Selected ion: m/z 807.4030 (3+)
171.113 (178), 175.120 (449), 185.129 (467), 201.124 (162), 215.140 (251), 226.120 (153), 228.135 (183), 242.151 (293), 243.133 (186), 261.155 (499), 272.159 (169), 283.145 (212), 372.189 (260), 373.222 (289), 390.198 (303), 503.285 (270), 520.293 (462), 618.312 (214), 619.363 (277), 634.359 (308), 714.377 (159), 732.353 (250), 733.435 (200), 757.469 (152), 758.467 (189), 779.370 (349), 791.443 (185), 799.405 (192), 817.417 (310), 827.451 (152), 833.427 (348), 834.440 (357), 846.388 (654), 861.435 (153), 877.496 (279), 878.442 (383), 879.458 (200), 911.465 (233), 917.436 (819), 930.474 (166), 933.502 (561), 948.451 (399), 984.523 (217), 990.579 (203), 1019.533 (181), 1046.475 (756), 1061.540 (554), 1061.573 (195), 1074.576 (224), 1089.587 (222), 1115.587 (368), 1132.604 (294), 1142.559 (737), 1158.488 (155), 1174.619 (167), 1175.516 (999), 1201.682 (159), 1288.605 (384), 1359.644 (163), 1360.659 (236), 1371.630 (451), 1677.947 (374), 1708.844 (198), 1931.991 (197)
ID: LASYLDK[Carbamyl]VQALEEANNDLENK [fairly confident, 90%]
Monoisotopic mass: 2419.1867 Da | Matched intensity: 47% | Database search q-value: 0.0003 | From protein: Keratin, type I cytoskeletal 9 (KRT9, P35527) | Protein's organism: Homo sapiens | Measured neutral mass: 2419.187 Da | Order taken from the database: L1-A2, Y4-K7, N20-K21
Marked peaks:
| m/z | ion |
|---|---|
| 1175.516 | y10 |
| 917.436 | y8 |
| 1046.475 | y9 |
| 846.388 | y7 |
| 933.502 | b8 |
| 261.155 | y2 |
| 185.129 | b2 |
| 1288.605 | y11 |
| 1115.587 | b10-NH3 |
| 834.440 | b7 |
| 817.417 | b7-NH3 |
| 390.198 | y3 |
| 1132.604 | b10 |
| 503.285 | y4 |
| 372.189 | y3-H2O |
| 215.140 | LE-CO internal |
| 732.353 | y6 |
| 1360.659 | y12 isotope |
| 618.312 | y5 |
| 1061.573 | b9 |
| 243.133 | LE internal |
| 228.135 | VQ internal |
| 272.159 | b3 |
| 1359.644 | y12 |
| 1158.488 | y10-NH3 |

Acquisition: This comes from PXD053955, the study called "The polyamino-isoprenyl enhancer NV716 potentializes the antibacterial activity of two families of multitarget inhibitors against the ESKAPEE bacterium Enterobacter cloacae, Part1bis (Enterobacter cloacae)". The biological source of the sample is Enterobacter cloacae. The proteins underwent trypsin digestion. What were the spectra measured on? Q Exactive Plus. Where isotope peaks gave a fragment's charge, it was converted to its singly charged m/z.